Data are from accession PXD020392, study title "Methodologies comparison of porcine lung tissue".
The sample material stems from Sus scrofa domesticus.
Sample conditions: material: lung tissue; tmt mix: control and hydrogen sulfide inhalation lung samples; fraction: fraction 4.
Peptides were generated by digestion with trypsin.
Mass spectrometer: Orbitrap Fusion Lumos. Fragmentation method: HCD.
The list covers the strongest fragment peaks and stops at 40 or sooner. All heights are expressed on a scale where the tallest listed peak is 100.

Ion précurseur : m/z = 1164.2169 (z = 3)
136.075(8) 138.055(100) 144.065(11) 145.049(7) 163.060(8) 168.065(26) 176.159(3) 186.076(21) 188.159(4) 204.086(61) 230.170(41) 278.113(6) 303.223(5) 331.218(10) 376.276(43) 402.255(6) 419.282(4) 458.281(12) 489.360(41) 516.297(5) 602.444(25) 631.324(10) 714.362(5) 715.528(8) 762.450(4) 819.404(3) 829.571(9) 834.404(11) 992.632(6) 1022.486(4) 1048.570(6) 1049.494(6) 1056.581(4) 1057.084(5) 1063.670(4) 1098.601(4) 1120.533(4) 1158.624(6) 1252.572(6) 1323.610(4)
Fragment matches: no assignments
Putative peptide: unassigned
Neutral mass: 3489.629 Da